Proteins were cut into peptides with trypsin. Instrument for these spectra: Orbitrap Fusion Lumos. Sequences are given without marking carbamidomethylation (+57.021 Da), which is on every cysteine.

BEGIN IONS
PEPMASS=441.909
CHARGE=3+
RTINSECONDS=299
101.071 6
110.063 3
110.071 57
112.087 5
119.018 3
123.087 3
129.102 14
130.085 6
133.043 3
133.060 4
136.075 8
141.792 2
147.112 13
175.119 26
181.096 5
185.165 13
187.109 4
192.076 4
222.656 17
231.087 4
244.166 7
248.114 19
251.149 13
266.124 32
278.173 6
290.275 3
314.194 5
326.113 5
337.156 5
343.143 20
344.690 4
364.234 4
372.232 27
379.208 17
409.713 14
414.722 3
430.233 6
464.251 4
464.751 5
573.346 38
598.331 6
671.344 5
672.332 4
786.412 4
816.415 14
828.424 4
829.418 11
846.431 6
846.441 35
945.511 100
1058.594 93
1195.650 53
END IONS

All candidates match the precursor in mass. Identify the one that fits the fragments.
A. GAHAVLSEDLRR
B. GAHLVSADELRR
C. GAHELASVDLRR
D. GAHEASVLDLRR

Final answer: B, GAHLVSADELRR. Counting the matched b and y ions gives 8 for A, 11 for B, 6 for C and 6 for D.

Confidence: secure
Peaks accounted for:
101.071	a2
110.071	imm H
112.087	imm R-17
175.119	y1
187.109	internal VS
222.656	y3^2
248.114	b3-18
251.149	internal HL
266.124	b3
278.173	y4-18^2
314.194	y2-17
344.690	y5^2
379.208	b4
414.722	y7-18^2
464.251	y8-18^2
464.751	y8-18^2 13C
573.346	y4
598.331	y10^2
671.344	y5-17
828.424	y7-18
829.418	y7-17
846.441	y7
945.511	y8
1058.594	y9
1195.650	y10